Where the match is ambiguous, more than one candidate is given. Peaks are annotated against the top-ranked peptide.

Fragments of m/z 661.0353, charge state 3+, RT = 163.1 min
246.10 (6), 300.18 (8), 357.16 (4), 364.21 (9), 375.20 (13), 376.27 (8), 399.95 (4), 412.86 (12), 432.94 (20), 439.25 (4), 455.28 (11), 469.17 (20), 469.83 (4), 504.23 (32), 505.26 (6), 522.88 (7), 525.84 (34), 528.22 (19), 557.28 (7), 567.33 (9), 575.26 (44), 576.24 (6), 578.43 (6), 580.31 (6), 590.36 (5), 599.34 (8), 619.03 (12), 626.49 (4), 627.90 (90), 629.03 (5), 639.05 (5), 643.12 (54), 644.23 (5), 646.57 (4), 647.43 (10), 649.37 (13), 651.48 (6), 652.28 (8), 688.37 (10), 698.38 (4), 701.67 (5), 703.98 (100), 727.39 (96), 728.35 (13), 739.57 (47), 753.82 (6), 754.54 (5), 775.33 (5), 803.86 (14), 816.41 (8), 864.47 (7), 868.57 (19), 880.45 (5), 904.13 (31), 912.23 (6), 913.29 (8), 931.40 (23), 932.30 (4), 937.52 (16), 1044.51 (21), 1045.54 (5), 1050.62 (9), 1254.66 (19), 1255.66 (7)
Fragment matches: 246.10 (y2 +AR), 375.20 (y3 +E), 504.23 (y4 +E), 575.26 (y5 +A), 688.37 (y6 +L), 816.41 (y7 +Q), 931.40 (y8 +D), 1044.51 (y9 +I), 522.88 (y9++), 1254.66 (y11 +PI), 627.90 (y11++), 528.22 (b3 +[TMT6plex]-IGQ), 599.34 (b4 +A), 364.21 (b5++ +Q), 412.86 (b6++ +P), 937.52 (b7 +I), 1050.62 (b8 +I), 525.84 (b8++), 647.43 (b10++ +DQ), 703.98 (b11++ +L), 739.57 (b12++ +A), 803.86 (b13++ +E), 868.57 (b14++ +E), 904.13 (b15++ +A), 357.16 (y3-H2O), 557.28 (y5-H2O), 619.03 (y11-H2O++), 727.39 (b5 or y13++), 505.26 (y4 isotope), 576.24 (y5 isotope), 932.30 (y8 isotope), 1045.54 (y9 isotope), 1255.66 (y11 isotope)
Interpretation: [TMT6plex]-IGQAQPIIDQLAEEAR
Match probability: 0.99
Modifications: a TMT 6/10/11-plex tag on the N-terminus
Calculated monoisotopic mass: 1980.0843 Da
Explained intensity: 73%
Cleavages seen: 13 of 15
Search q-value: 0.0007
Order taken from the database: I1-Q3

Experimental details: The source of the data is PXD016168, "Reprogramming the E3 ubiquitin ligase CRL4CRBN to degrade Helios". Sample species: Homo sapiens. Protein cleavage by trypsin. Acquisition: CID on Orbitrap Fusion Lumos. Fragments were measured at unit resolution, so match them within 0.5 m/z.